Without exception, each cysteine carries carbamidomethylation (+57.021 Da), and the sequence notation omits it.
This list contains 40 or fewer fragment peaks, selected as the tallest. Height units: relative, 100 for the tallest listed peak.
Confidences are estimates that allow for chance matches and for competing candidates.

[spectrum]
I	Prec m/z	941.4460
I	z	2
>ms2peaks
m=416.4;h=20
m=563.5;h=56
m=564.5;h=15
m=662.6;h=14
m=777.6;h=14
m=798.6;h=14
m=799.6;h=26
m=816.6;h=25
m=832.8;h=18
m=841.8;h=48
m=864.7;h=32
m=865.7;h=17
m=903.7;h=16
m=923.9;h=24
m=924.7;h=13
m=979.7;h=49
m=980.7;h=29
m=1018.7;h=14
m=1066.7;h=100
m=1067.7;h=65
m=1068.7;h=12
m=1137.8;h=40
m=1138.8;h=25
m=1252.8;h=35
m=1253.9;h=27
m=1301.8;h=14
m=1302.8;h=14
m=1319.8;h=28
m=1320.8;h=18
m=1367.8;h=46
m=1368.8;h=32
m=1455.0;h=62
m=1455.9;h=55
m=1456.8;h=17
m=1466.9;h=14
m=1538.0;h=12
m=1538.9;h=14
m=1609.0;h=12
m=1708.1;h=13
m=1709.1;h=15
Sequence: SLNLSDDASDSDVFAAVR (prob. 99%)
Modified residues: none
Monoisotopic mass: 1880.8752 Da
Precursor error: +1.2 ppm
Bond coverage: 15 of 17
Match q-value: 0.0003
Protein: Metallo-beta-lactamase domain-containing protein (SELMODRAFT_164521, D8QP33)
Species: Selaginella moellendorffii
Peak annotations:
y4	416.4
y5	563.5
y6	662.6
y7	777.6
y8	864.7
y9	979.7
y10	1066.7
y11	1137.8
y12	1252.8
y13	1367.8
y14	1455.0
y16++	841.8
b8	816.6
b9	903.7
b10	1018.7
b13	1319.8
b14	1466.9
b15	1538.0
b16	1609.0
b17	1708.1
y16-H2O++	832.8
b8-H2O	798.6
b8-NH3	799.6
b13-H2O	1301.8
b13-NH3	1302.8
y5 isotope	564.5
y8 isotope	865.7
y9 isotope	980.7
y10 isotope	1067.7
y11 isotope	1138.8
y12 isotope	1253.9
b13 isotope	1320.8
y13 isotope	1368.8
y14 isotope	1455.9
b17 isotope	1709.1

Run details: Sampled organism(s): Selaginella moellendorffii. Experimental condition: run type: fraction series; material: green tissue; extract: native protein extract, size exclusion chromatography; fraction: SEC fraction 30. Digestion of the proteins employed trypsin. Note that the instrument was Orbitrap Fusion Lumos. MS2 resolution: low (0.5 m/z tolerance).